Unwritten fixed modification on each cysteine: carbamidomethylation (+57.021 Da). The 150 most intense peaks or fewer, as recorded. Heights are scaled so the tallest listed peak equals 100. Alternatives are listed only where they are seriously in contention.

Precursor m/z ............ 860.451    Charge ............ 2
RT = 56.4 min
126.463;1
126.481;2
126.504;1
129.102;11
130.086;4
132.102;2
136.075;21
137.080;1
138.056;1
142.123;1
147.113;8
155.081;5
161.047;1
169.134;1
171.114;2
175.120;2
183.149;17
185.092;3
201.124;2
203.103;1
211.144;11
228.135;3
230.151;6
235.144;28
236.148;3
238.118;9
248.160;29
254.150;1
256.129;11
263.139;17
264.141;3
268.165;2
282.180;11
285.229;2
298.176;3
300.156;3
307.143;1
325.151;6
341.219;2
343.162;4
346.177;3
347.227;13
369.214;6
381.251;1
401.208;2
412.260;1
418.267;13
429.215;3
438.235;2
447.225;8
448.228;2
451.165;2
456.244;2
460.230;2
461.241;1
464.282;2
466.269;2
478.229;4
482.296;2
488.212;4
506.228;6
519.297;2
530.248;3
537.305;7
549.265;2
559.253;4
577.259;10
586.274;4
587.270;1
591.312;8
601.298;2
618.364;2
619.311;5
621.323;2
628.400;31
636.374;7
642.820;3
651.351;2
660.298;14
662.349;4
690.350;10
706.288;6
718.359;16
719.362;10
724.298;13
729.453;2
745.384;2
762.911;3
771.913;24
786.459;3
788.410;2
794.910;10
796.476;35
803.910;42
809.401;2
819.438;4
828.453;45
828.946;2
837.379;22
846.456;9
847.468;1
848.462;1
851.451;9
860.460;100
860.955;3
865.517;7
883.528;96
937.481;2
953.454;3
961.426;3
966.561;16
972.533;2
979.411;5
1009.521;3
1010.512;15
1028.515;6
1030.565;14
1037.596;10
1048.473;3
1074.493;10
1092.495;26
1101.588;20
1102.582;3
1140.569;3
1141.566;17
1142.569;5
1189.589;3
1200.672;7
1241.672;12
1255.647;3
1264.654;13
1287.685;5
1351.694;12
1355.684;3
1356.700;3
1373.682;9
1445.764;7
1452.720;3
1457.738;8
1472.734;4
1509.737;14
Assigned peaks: 147.113 is y1 +K | 248.160 is y2 +T | 347.227 is y3 +V | 418.267 is y4 +A | 628.400 is y6 +PI | 729.453 is y7 +T | 786.459 is y8 +G | 883.528 is y9 +P | 1030.565 is y10 +M[Oxidation] | 1101.588 is y11 +A | 1264.654 is y12 +Y | 1351.694 is y13 +S | 1452.720 is y14 +T | 1509.737 is y15 +G | 803.910 is y16 2+ +P | 211.144 is b2 +IP | 268.165 is b3 +G | 369.214 is b4 +T | 456.244 is b5 +S | 619.311 is b6 +Y | 690.350 is b7 +A | 837.379 is b8 +M[Oxidation] | 1092.495 is b11 +PGT | 1373.682 is b14 +PIA | 1472.734 is b15 +V | 129.102 is y1-H2O | 130.086 is y1-NH3 | 230.151 is y2-H2O | 865.517 is y9-H2O | 966.561 is y10-CH4SO | 1037.596 is y11-CH4SO | 1287.685 is y13-CH4SO | 718.359 is y14-NH3 2+ | 1445.764 is y15-CH4SO | 771.913 is y16-CH4SO 2+ | 794.910 is y16-H2O 2+ | 438.235 is b5-H2O | 601.298 is b6-H2O | 1074.493 is b11-H2O | 1355.684 is b14-H2O | 183.149 is a2 | 341.219 is a4 | 591.312 is a6 | 662.349 is a7 | 828.453 is precursor-CH4SO 2+ | 851.451 is precursor-H2O 2+ | 155.081 is int(PG) | 171.114 is int(AV) | 201.124 is int(VT) | 238.118 is int(PGT-H2O) | 256.129 is int(PGT) | 282.180 is int(PIA) | 343.162 is int(PGTS) | 381.251 is int(PIAV) | 466.269 is int(PGTPI) | 482.296 is int(PIAVT) | 506.228 is int(PGTSY) | 537.305 is int(PGTPIA) | 577.259 is int(PGTSYA) | 136.075 is immonium Y | 137.080 is immonium Y isotope | 1102.582 is y11 isotope
Best match: IPGTSYAM[Oxidation]PGTPIAVTK, probability 0.99
PTMs: oxidation on M8 | Elemental formula: C77H126N18O24S | Calculated mass: 1718.8913 Da | Intensity explained: 61% | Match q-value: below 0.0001 | Precursor neutral mass: 1718.887 Da

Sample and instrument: Organism of origin: Sordaria macrospora. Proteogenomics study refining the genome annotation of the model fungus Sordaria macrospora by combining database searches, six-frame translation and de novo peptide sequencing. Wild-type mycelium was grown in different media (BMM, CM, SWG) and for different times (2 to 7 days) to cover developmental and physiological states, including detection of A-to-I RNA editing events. Sample details: strain: R19027 (wild type); genotype: wild type; genome: PRJNA391581; material: mycelium; time: 7 days; medium: BMM liquid medium; method: trypsin digestion, pH 8. The digestion used trypsin.